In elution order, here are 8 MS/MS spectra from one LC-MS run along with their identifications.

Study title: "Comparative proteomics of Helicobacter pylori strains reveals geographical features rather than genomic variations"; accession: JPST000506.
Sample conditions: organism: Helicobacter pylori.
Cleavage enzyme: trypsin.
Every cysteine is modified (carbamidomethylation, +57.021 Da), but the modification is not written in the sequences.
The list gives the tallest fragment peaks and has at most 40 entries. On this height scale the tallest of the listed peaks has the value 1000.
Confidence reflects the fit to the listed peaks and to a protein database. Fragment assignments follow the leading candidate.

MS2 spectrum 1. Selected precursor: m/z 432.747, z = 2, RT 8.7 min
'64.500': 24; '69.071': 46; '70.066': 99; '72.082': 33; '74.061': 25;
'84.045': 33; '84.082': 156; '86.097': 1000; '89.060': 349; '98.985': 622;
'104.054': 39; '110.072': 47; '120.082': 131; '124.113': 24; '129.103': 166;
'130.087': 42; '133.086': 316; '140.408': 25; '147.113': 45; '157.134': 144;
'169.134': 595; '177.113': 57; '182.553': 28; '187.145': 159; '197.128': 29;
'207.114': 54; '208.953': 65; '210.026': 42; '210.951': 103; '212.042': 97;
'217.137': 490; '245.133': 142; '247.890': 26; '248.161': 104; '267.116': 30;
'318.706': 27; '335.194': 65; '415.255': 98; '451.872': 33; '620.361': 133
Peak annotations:
- y1 +K, 147.113
- y2 +T, 248.161
- y3 +S, 335.194
- y6 +ATL, 620.361
- b2 +IM, 245.133
- y1-H2O, 129.103
- y1-NH3, 130.087
- a2, 217.137
- imm(T), 74.061
- imm(K-NH3), 84.082
- imm(L/I), 86.097
- imm(M), 104.054
Sequence: IMATLSTK
Conf.: 95%
Other contenders: none
Bond coverage: 4 of 7
Residues the ladder does not order: I1-M2, A3-L5

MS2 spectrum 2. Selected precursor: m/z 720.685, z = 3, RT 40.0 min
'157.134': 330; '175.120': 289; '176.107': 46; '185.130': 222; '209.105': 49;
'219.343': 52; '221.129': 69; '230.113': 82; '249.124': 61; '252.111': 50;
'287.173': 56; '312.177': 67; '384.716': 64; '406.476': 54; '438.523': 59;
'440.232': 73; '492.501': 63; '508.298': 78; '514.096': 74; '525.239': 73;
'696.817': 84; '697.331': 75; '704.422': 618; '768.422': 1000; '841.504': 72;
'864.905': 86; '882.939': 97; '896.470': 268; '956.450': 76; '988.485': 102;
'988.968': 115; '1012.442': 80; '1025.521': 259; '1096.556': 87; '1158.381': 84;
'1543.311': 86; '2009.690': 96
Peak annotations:
- y1 +R, 175.120
- y2 +H, 312.177
- y6, 768.422
- y6++, 384.716
- y7 +Q, 896.470
- y8 +E, 1025.521
- y9 +A, 1096.556
- b2 +LA, 185.130
- b12++, 696.817
- y4-CH4SO, 508.298
- y6-CH4SO, 704.422
- y7-NH3++, 440.232
- a2, 157.134
- int. HA, 209.105
- int. FT-CO, 221.129
- int. FT, 249.124
- int. HN, 252.111
Sequence: LAFTNEHNHAEQPVM[Oxidation]IHR
Conf.: 90%
Other contenders: none
Bond coverage: 7 of 17
Residues the ladder does not order: L1-A2, F3-H9, P13-I16

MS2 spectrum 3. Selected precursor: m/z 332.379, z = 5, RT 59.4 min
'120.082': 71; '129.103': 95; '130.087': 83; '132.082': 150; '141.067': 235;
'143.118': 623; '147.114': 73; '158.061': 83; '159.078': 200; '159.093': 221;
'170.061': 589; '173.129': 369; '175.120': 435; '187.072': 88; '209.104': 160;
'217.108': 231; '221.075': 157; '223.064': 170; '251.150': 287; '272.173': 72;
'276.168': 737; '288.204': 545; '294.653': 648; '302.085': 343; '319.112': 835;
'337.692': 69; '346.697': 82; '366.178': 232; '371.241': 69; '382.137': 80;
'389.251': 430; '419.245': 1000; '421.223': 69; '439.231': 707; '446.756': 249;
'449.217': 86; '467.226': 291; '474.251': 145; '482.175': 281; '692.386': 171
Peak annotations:
- y1 +K, 147.114
- y6, 692.386
- y6++, 346.697
- y8++ +SL, 446.756
- b2 +LH, 251.150
- b3 +D, 366.178
- b4 +T, 467.226
- y1-H2O, 129.103
- y1-NH3, 130.087
- y6-H2O++, 337.692
- b4-H2O, 449.217
- a4, 439.231
Sequence: LHDTIGESLAHVTHK
Conf.: 90%
Other contenders: none
Bond coverage: 6 of 14
Residues the ladder does not order: L1-H2, I5-E7, S8-L9, A10-H14

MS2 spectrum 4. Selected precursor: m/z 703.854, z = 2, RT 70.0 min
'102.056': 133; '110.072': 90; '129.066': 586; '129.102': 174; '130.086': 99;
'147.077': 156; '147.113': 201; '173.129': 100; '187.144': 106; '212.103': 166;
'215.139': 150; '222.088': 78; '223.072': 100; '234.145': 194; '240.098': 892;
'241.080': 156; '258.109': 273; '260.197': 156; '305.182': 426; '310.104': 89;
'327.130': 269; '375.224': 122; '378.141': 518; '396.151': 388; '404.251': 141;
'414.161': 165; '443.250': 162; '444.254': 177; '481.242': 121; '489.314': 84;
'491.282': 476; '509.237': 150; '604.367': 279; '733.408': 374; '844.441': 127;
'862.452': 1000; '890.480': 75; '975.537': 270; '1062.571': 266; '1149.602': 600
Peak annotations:
- y1 +K, 147.113
- y2 +S, 234.145
- y3 +A, 305.182
- y4 +V, 404.251
- y5 +S, 491.282
- y6 +I, 604.367
- y7 +E, 733.408
- y8 +E, 862.452
- y9 +I, 975.537
- y10 +S, 1062.571
- y11 +S, 1149.602
- b2 +EQ, 258.109
- y1-H2O, 129.102
- y1-NH3, 130.086
- y8-H2O, 844.441
- b2-H2O, 240.098
- b2-NH3, 241.080
- b3-H2O, 327.130
- b4-H2O, 414.161
- a1, 102.056
Sequence: EQSSIEEISVASK
Conf.: 99%
Other contenders: none
Bond coverage: 11 of 12
Residues the ladder does not order: E1-Q2

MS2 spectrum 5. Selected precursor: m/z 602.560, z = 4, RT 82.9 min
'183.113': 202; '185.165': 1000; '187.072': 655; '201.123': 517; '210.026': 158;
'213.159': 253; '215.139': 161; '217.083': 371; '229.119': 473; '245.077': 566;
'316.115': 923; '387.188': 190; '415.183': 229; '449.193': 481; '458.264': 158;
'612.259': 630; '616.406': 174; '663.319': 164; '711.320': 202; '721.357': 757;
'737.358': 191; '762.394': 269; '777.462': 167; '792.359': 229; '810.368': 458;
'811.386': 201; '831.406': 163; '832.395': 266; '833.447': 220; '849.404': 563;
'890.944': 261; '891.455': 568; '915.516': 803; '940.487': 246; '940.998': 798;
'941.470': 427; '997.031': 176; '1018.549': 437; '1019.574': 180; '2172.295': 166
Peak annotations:
- y5, 616.406
- y8 +PSD, 915.516
- y8++, 458.264
- y14++, 833.447
- y15++ +D, 890.944
- y16++ +V, 940.487
- y17++ +I, 997.031
- b2 +AD, 187.072
- b3 +E, 316.115
- b4 +V, 415.183
- a4, 387.188
Sequence: ADEVIVDDDKYTKPSDEVLKK
Conf.: 90%
Other contenders: none
Bond coverage: 8 of 20
Residues the ladder does not order: A1-D2, D8-K13, P14-D16, E17-K21

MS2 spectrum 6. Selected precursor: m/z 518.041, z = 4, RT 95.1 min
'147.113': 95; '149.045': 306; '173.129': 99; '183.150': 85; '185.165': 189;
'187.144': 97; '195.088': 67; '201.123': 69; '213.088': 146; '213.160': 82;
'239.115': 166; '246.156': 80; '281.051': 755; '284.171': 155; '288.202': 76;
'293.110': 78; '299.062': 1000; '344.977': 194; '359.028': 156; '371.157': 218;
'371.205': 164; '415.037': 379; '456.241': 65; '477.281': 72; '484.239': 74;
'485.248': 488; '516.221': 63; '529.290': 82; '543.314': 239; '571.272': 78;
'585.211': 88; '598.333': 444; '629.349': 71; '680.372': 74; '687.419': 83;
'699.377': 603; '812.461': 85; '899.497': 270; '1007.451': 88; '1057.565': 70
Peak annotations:
- y1 +K, 147.113
- y2 +H, 284.171
- y3 +S, 371.205
- y4 +N, 485.248
- y5 +I, 598.333
- y6 +T, 699.377
- y7 +L, 812.461
- b4, 477.281
- b6 +PI, 687.419
- b8 +PD, 899.497
- b10 +SA, 1057.565
- b10++, 529.290
- b12++ +IS, 629.349
- int. PDSA, 371.157
- int. PDSAI, 484.239
- int. PDSAIS, 571.272
Sequence: KYGKPIPDSAISLTINSHK
Conf.: 99%
Other contenders: none
Bond coverage: 11 of 18
Residues the ladder does not order: K1-K4, P5-I6, P7-D8, S9-A10, I11-S12

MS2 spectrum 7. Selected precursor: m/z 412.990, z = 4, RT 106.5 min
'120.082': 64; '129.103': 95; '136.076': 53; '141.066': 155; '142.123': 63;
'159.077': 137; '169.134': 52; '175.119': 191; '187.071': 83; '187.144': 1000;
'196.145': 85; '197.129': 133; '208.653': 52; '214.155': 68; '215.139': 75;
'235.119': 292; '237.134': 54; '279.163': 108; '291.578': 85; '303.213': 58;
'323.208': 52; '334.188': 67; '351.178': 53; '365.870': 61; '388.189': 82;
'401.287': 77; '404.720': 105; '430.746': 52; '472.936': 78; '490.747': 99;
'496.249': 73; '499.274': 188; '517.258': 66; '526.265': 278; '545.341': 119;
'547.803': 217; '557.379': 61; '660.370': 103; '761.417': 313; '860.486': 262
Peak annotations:
- y1 +R, 175.119
- y2 +K, 303.213
- y3++ +I, 208.653
- y4 +E, 545.341
- y5 +D, 660.370
- y6 +T, 761.417
- y7 +V, 860.486
- y7++, 430.746
- y8++ +H, 499.274
- y9++ +P, 547.803
- b2 +TI, 215.139
- b2-H2O, 197.129
- a2, 187.144
- int. PH, 235.119
- int. HV, 237.134
- int. VPH, 334.188
Sequence: TIQIVPHVTDEIKR
Conf.: 99%
Other contenders: none
Bond coverage: 10 of 13
Residues the ladder does not order: T1-I2, Q3-V5

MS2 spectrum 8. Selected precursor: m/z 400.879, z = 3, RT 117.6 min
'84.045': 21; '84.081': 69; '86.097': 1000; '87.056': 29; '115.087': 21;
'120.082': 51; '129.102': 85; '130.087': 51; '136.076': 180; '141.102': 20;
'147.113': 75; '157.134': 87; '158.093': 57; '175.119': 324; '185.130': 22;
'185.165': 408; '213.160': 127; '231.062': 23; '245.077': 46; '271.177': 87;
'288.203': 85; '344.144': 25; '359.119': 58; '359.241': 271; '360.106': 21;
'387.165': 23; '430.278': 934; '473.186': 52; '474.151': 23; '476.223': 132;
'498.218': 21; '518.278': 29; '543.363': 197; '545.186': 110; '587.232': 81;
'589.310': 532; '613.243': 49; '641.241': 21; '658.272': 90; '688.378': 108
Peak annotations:
- y1 +R, 175.119
- y2 +I, 288.203
- y3 +A, 359.241
- y4 +A, 430.278
- y5 +L, 543.363
- b3 +IDD, 344.144
- b4 +E, 473.186
- b5 +N, 587.232
- b6 +A, 658.272
- y1-NH3, 158.093
- y2-NH3, 271.177
- b6-NH3, 641.241
- int. AL-CO, 157.134
- int. AL, 185.130
- int. DD, 231.062
- int. DE, 245.077
- int. DEN, 359.119
- int. DDE, 360.106
- int. DDEN, 474.151
- imm(E-H2O), 84.045
- imm(L/I), 86.097
- imm(N), 87.056
Sequence: IDDENALAAIR
Conf.: 99%
Other contenders: none
Bond coverage: 8 of 10
Residues the ladder does not order: I1-D3